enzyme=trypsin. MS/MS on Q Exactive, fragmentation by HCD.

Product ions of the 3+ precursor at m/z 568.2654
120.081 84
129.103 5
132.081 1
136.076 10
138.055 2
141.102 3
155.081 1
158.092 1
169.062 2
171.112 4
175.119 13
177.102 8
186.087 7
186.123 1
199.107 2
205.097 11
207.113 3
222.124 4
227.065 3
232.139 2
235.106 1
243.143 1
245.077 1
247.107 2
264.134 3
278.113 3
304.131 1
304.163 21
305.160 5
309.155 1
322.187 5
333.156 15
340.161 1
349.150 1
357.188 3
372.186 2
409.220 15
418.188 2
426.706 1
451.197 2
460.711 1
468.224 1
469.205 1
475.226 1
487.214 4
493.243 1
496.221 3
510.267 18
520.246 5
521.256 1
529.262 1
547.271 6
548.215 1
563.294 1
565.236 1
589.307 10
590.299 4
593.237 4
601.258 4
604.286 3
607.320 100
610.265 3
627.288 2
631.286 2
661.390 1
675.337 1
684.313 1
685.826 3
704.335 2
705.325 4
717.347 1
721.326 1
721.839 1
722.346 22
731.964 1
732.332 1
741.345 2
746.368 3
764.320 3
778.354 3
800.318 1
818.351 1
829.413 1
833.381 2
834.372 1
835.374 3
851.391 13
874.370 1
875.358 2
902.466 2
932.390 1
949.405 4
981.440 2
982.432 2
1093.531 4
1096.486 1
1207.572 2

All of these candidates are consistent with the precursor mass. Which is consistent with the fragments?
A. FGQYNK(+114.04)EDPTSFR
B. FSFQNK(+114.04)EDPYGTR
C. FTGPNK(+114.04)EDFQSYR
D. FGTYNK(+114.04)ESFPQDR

Choose A, FGQYNK(+114.04)EDPTSFR. b and y ions that find a matching peak: 21 for A, 3 for B, 2 for C and 4 for D.

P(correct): 0.99
Peak annotations:
120.08 imm(F)
136.08 imm(Y)
158.09 y1-NH3
171.11 internal-PT-CO
175.12 y1
177.10 a2
186.09 internal-GQ
199.11 internal-PT
205.10 b2
207.11 internal-SF-CO
227.07 internal-ED-H2O
235.11 internal-SF
245.08 internal-ED
278.11 internal-YN
304.16 y5^2
305.16 a3
322.19 y2
333.16 b3
349.15 internal-GQY
357.19 internal-NK(+114.04)
372.19 internal-K(+114.04)E
409.22 y3
418.19 b6-NH3^2
426.71 b6^2
468.22 a4
469.21 internal-K(+114.04)ED-H2O
487.21 internal-K(+114.04)ED
493.24 y4-NH3
496.22 b4
510.27 y4
547.27 y8^2
589.31 y5-H2O
590.30 y5-NH3
593.24 b5-NH3
601.26 internal-NK(+114.04)ED
604.29 y9^2
607.32 y5
610.27 b5
685.83 y10^2
704.34 y6-H2O
705.33 y6-NH3
722.35 y6
741.35 y11-NH3^2
778.35 y12^2
833.38 y7-H2O
834.37 y7-NH3
835.37 b6-NH3
851.39 y7
981.44 b7
1093.53 y8
1096.49 b8
1207.57 y9